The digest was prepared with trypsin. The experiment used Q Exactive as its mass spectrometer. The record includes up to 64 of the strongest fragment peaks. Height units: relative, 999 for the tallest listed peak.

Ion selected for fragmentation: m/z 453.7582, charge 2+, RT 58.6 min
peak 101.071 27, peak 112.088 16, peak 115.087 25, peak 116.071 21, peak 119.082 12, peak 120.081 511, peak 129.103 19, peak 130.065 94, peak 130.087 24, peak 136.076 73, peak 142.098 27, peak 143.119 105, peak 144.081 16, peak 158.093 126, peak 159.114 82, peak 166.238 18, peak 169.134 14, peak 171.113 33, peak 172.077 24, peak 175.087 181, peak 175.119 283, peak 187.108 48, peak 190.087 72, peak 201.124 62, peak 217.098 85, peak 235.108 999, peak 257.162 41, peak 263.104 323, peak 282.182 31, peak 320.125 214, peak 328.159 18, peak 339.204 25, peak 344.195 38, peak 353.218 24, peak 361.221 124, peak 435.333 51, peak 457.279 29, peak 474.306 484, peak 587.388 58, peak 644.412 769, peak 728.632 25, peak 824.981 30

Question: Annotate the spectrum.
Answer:
175.119 y1
361.221 y3
474.306 y4
587.388 y5
644.412 y6
263.104 b2
320.125 b3
158.093 y1-NH3
257.162 y2-NH3
344.195 y3-NH3
457.279 y4-NH3
235.108 a2
143.119 internal GI-CO
159.114 internal SV-CO
171.113 internal GI
187.108 internal SV
201.124 internal LS
112.088 imm. R-NH3
120.081 imm. F

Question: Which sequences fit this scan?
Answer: DFGILSVR, probability 0.99

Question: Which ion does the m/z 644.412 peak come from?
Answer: m/z 644.412: y6, the last 6 residues (GILSVR), charge 1+.

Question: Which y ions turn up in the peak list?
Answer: y1, y3, y4, y5 and y6.

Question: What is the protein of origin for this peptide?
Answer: 2Fe-2S ferredoxin-type domain-containing protein (HMPREF9195_01687, A0AA87NLA1, Treponema medium), residues 29 to 36.